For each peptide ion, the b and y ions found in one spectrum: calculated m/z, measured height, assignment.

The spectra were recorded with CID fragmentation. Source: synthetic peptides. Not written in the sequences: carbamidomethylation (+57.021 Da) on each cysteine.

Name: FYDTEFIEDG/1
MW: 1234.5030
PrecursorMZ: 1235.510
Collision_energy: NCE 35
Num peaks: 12
426.166 3 b3
527.214 7 b4
580.261 9 y5
656.256 15 b5
709.304 4 y6
803.325 45 b6
810.352 4 y7
916.409 100 b7
925.379 5 y8
1045.451 81 b8
1088.442 3 y9
1160.478 97 b9

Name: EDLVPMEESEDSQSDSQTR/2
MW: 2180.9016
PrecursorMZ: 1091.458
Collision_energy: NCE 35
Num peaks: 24
358.161 4 b3
457.229 3 b4
491.257 4 y4
606.284 2 y5
685.323 1 b6
693.316 6 y6
814.365 1 b7
821.375 2 y7
863.347 100 y15(2+)
908.407 7 y8
912.881 9 y16(2+)
943.408 2 b8
969.423 2 y17(2+)
1023.434 6 y9
1030.440 1 b9
1152.476 4 y10
1159.482 1 b10
1239.508 9 y11
1274.509 3 b11
1368.551 6 y12
1489.600 2 b13
1497.594 4 y13
1691.659 2 b15
1725.687 42 y15

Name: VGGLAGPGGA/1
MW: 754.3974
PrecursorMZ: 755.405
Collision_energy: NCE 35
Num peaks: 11
301.151 57 y4
358.172 100 y5
398.240 6 b5
429.209 51 y6
455.261 27 b6
542.293 7 y7
552.314 3 b7
599.315 20 y8
609.336 23 b8
656.336 5 y9
666.357 27 b9

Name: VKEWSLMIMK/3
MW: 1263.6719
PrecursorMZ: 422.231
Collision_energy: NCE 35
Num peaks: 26
147.113 6 y1
196.122 3 y3(2+)
228.171 4 b2
261.643 22 y4(2+)
272.150 7 b4(2+)
278.153 11 y2
315.666 16 b5(2+)
318.185 21 y5(2+)
357.213 5 b3
361.701 8 y6(2+)
372.208 39 b6(2+)
391.237 64 y3
437.728 10 b7(2+)
454.740 3 y7(2+)
494.270 7 b8(2+)
519.262 8 y8(2+)
522.278 100 y4
543.293 9 b4
559.790 23 b9(2+)
583.309 34 y9(2+)
630.325 18 b5
635.362 22 y5
722.394 5 y6
743.409 17 b6
874.449 3 b7
987.533 2 b8

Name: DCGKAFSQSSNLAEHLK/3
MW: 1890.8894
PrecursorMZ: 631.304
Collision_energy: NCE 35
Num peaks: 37
231.094 12 b4(2+)
260.197 12 y2
276.065 19 b2
299.171 8 y5(2+)
333.086 8 b3
355.713 4 y6(2+)
397.256 15 y3
412.735 15 y7(2+)
447.692 19 b8(2+)
456.251 15 y8(2+)
461.181 31 b4
491.208 19 b9(2+)
499.767 35 y9(2+)
526.298 35 y4
532.218 12 b5
534.724 12 b10(2+)
563.796 8 y10(2+)
591.746 15 b11(2+)
597.336 96 y5
607.312 27 y11(2+)
648.288 35 b12(2+)
679.287 23 b6
680.846 15 y12(2+)
683.806 12 b13(2+)
710.420 35 y6
716.365 50 y13(2+)
748.328 15 b14(2+)
766.319 19 b7
780.412 8 y14(2+)
808.923 100 y15(2+)
816.857 27 b15(2+)
824.462 50 y7
873.399 50 b16(2+)
894.377 23 b8
911.495 27 y8
981.409 15 b9
998.527 31 y9

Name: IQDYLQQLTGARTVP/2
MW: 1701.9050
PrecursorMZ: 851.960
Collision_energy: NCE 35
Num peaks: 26
357.177 11 b3
471.772 2 y9(2+)
472.288 51 y4
520.240 14 b4
543.325 28 y5
600.346 97 y6
633.324 19 b5
673.875 4 y12(2+)
694.370 5 b12(2+)
701.394 100 y7
731.388 4 y13(2+)
761.383 23 b6
794.428 6 b14(2+)
795.418 13 y14(2+)
814.478 62 y8
889.441 27 b7
942.537 63 y9
1002.525 51 b8
1070.595 71 y10
1103.573 38 b9
1160.595 11 b10
1183.679 31 y11
1231.632 38 b11
1346.743 13 y12
1387.733 3 b12
1461.770 32 y13

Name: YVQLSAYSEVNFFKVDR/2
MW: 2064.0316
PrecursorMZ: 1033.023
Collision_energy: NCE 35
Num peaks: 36
290.146 1 y2
389.214 8 y3
391.198 17 b3
504.282 6 b4
517.309 14 y4
591.314 5 b5
620.820 1 y10(2+)
662.351 7 b6
664.378 19 y5
702.351 4 y11(2+)
737.870 4 y12(2+)
781.386 14 y13(2+)
811.446 21 y6
825.414 10 b7
837.928 23 y14(2+)
888.454 1 b15(2+)
901.957 56 y15(2+)
912.446 5 b8
925.489 48 y7
951.491 11 y16(2+)
1024.557 94 y8
1041.489 2 b9
1140.557 8 b10
1153.600 28 y9
1240.632 100 y10
1254.600 2 b11
1401.668 6 b12
1403.695 83 y11
1474.733 52 y12
1548.737 4 b13
1561.765 62 y13
1674.849 18 y14
1676.832 3 b14
1775.900 8 b15
1802.907 3 y15
1890.927 17 b16

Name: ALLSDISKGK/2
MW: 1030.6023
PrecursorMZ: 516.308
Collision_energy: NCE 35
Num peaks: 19
185.128 23 b2
204.134 5 y2
298.213 12 b3
324.190 1 y6(2+)
332.229 4 y3
367.706 5 y7(2+)
385.245 5 b4
419.261 15 y4
424.248 100 y8(2+)
480.790 23 y9(2+)
500.271 9 b5
532.345 20 y5
613.356 4 b6
647.372 27 y6
700.388 3 b7
734.404 85 y7
828.483 2 b8
847.488 61 y8
885.504 3 b9

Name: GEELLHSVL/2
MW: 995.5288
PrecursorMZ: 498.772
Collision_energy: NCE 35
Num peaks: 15
187.071 10 b2
316.114 4 b3
318.202 1 y3
405.740 3 y7(2+)
429.198 4 b4
433.224 85 b8(2+)
455.261 8 y4
470.261 2 y8(2+)
542.282 5 b5
568.345 8 y5
679.341 7 b6
681.429 7 y6
766.373 3 b7
810.472 9 y7
865.441 100 b8

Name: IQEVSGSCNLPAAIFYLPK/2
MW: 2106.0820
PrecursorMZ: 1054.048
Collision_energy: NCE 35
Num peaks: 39
357.250 7 y3
371.193 5 b3
470.261 5 b4
520.313 5 y4
557.293 5 b5
566.842 5 y10(2+)
614.314 5 b6
623.863 20 y11(2+)
667.381 34 y5
701.346 7 b7
703.879 7 y12(2+)
747.395 5 y13(2+)
775.905 7 y14(2+)
780.465 12 y6
819.421 7 y15(2+)
851.503 15 y7
861.377 5 b8
868.956 7 y16(2+)
922.540 7 y8
933.477 15 y17(2+)
975.420 5 b9
997.506 88 y18(2+)
1019.592 100 y9
1088.504 34 b10
1132.677 15 y10
1185.557 5 b11
1246.719 12 y11
1256.594 5 b12
1327.631 10 b13
1406.750 15 y12
1440.715 27 b14
1493.782 10 y13
1550.804 15 y14
1587.784 5 b15
1637.836 27 y15
1736.904 2 y16
1750.847 7 b16
1863.931 24 b17
1865.947 7 y17

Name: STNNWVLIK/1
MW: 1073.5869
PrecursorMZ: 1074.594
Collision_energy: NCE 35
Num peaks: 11
373.281 36 y3
417.173 7 b4
472.349 41 y4
603.252 51 b5
658.429 34 y5
702.321 49 b6
772.472 22 y6
815.405 56 b7
886.515 36 y7
928.489 100 b8
987.562 3 y8

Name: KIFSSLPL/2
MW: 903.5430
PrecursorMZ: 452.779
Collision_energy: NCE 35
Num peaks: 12
229.155 76 y2
242.186 2 b2
282.163 3 b5(2+)
342.239 5 y3
387.231 19 b7(2+)
389.255 8 b3
429.271 3 y4
476.287 2 b4
516.303 6 y5
563.319 5 b5
663.371 4 y6
676.403 100 b6

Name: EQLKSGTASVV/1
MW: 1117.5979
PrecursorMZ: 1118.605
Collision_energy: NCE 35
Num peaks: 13
371.193 2 b3
499.287 3 b4
533.293 2 y6
586.320 10 b5
620.325 3 y7
643.341 3 b6
744.389 33 b7
748.420 21 y8
815.426 21 b8
861.504 22 y9
902.458 20 b9
989.563 5 y10
1001.526 100 b10

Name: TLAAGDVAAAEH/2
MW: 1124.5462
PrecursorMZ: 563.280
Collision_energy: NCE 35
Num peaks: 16
215.139 23 b2
286.176 7 b3
356.156 4 y3
357.213 2 b4
414.235 1 b5
427.194 17 y4
456.215 11 y10(2+)
498.231 21 y5
512.757 3 y11(2+)
529.262 3 b6
628.330 9 b7
699.367 8 b8
770.404 3 b9
840.385 29 y9
841.441 12 b10
911.422 100 y10